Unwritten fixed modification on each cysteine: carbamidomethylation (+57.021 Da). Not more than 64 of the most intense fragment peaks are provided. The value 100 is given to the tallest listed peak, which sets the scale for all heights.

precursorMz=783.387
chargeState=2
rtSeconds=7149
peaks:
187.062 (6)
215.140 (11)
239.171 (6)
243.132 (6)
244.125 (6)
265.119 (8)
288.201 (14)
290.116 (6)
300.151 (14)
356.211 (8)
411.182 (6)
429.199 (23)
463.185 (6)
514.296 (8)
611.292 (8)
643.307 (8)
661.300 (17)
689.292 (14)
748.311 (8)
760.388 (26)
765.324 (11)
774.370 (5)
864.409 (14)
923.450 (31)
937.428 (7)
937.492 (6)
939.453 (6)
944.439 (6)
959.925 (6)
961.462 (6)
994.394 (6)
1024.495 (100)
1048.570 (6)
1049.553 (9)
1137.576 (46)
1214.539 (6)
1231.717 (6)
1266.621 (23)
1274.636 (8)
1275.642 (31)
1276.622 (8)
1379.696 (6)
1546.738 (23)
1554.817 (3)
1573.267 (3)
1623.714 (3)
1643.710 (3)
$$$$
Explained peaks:
288.20 y(2) +LR
760.39 y(6)
923.45 y(7) +Y
1024.50 y(8) +T
1137.58 y(9) +I
1266.62 y(10) +E
1379.70 y(11) +L
300.15 b(3) +GEL
429.20 b(4) +E
643.31 y(5)-H2O
411.18 b(4)-H2O
774.37 precursor-H2O++
215.14 int(IT)
243.13 int(EL)
265.12 int(TY)
Best hit: GELEITYVDEELR
Confidence: 0.99
Other possibilities: none found
Explained intensity: 55%
Cleavages seen: 7 of 12
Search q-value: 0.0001
Precursor neutral mass: 1564.759 Da

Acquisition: organism=Arabidopsis thaliana. Peptides were produced with trypsin as the protease. For these measurements the instrument was TripleTOF 5600.